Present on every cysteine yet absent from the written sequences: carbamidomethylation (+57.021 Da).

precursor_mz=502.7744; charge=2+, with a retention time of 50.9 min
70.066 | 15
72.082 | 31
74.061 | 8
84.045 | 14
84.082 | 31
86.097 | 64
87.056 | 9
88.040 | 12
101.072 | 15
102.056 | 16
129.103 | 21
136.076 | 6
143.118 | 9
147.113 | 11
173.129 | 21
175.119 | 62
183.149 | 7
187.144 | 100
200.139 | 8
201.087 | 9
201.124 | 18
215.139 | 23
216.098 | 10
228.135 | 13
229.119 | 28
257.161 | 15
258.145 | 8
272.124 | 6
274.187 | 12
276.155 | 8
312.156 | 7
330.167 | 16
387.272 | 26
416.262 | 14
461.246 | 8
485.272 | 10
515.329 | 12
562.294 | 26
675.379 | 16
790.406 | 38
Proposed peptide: TLDITTGQR [very strong]
Backbone bonds with an ion: 5 of 8
Precursor neutral mass: 1003.534 Da
Specificity: one end was not made by the enzyme
Fragment ions: 74.06 = a_1, 84.05 = imm Q-NH3, 86.10 = imm L/I, 88.04 = imm D, 101.07 = imm Q, 175.12 = y_1, 187.14 = a_2, 201.12 = int. LD-CO, 215.14 = b_2, 229.12 = int. LD, 312.16 = b_3-H2O, 330.17 = b_3, 461.25 = y_4, 562.29 = y_5, 675.38 = y_6, 790.41 = y_7

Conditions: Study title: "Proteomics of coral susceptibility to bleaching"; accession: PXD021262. Recorded for this sample: organism: Montipora capitata; material: coral tissue and skeletal matrix. Protein digestion was performed with trypsin. MS instrument: Q Exactive | fragmentation: HCD.